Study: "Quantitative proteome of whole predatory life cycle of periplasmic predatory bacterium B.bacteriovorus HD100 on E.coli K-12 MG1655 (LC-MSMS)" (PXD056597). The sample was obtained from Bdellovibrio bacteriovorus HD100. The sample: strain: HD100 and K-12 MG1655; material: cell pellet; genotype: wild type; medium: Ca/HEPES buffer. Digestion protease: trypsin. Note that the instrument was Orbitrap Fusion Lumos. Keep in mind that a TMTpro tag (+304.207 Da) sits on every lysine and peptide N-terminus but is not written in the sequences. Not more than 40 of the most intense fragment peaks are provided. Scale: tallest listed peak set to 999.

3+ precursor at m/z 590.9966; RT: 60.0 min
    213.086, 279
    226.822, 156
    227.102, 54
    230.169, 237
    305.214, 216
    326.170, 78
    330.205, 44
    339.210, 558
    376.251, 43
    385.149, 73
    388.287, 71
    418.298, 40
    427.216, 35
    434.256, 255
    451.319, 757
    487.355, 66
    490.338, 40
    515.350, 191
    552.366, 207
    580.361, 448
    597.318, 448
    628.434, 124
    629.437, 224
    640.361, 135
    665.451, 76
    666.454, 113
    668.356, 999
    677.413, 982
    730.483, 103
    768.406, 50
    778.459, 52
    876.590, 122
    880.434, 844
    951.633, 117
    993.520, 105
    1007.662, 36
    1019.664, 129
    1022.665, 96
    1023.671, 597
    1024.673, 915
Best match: EYAPDLTPEK [99%]
PTMs: only the fixed ones; Chemical formula: C68[13C]14H129N13[15N]4O25; Monoisotopic mass: 1769.9697 Da; Mass error: -1.0 ppm; Share of listed intensity explained: 62%; Backbone bonds with an ion: 8 of 9; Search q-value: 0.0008; Source protein: 3-oxoacid CoA-transferase subunit B (Bd2097, Q6MLB7); Location: 189-198; Species: Bdellovibrio bacteriovorus; Order not fixed by the main ion series: P4-D5
Fragment matches:
    213.086, 279 <internal PD>
    226.822, 156 <?>
    227.102, 54 <internal PE>
    230.169, 237 <?>
    305.214, 216 <whole tag>
    326.170, 78 <internal PDL>
    330.205, 44 <y3-H2O++>
    339.210, 558 <y3++>
    376.251, 43 <?>
    385.149, 73 <?>
    388.287, 71 <?>
    418.298, 40 <?>
    427.216, 35 <internal PDLT>
    434.256, 255 <b1>
    451.319, 757 <y1>
    487.355, 66 <?>
    490.338, 40 <?>
    515.350, 191 <?>
    552.366, 207 <?>
    580.361, 448 <y2>
    597.318, 448 <b2>
    628.434, 124 <?>
    629.437, 224 <?>
    640.361, 135 <a3>
    665.451, 76 <?>
    666.454, 113 <?>
    668.356, 999 <b3>
    677.413, 982 <y3>
    730.483, 103 <?>
    768.406, 50 <?>
    778.459, 52 <y4>
    876.590, 122 <?>
    880.434, 844 <b5>
    951.633, 117 <?>
    993.520, 105 <b6>
    1007.662, 36 <?>
    1019.664, 129 <?>
    1022.665, 96 <?>
    1023.671, 597 <?>
    1024.673, 915 <?>